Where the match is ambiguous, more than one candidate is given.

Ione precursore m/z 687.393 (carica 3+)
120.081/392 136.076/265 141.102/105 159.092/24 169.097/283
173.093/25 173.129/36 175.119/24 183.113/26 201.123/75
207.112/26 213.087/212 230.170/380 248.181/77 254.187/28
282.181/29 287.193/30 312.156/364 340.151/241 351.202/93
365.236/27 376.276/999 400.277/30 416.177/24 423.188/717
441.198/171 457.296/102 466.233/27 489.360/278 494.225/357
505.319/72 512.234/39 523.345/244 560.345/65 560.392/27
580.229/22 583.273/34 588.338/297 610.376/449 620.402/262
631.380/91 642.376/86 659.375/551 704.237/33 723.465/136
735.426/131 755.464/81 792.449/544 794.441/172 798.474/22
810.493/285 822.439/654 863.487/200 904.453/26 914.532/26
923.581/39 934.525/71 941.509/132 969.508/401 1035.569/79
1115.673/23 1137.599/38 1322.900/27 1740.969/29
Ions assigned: 376.276 [y1] | 523.345 [y2] | 610.376 [y3] | 723.465 [y4] | 810.493 [y5] | 923.581 [y6] | 287.193 [b1] | 400.277 [b2] | 457.296 [b3] | 588.338 [b4] | 659.375 [b5] | 822.439 [b6] | 969.508 [b7] | 1137.599 [b9] | 560.345 [a4] | 631.380 [a5] | 794.441 [a6] | 941.509 [a7] | 141.102 [internal-PA-CO] | 169.097 [internal-PA] | 173.129 [internal-IS-CO] | 183.113 [internal-IS-H2O] | 201.123 [internal-IS] | 282.181 [internal-PAI] | 120.081 [imm F] | 136.076 [imm Y] | 230.170 [intact tag]
Sequence: (tmt)-GLGMAYFPAISLSFK(tmt)
Confidence: 99%
Modifications: a TMT 6/10/11-plex tag on the N-terminus and a TMT 6/10/11-plex tag on K15
Chemical formula: C93[13C]8H156N18[15N]2O23S
Monoisotopic mass: 2059.1582 Da
Cleavages seen: 13 of 14
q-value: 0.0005
Precursor neutral mass: 2059.157 Da

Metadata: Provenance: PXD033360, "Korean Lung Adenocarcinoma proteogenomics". The sample was taken from Homo sapiens. Conditions of this sample: material: lung tissue; clinical group: never-smoker lung adenocarcinoma without EGFR or ALK alteration; extract: tryptic peptides, high-pH reversed-phase fraction, global proteome; fraction: 10. enzyme=trypsin. Instrument = Q Exactive; fragmentation = HCD.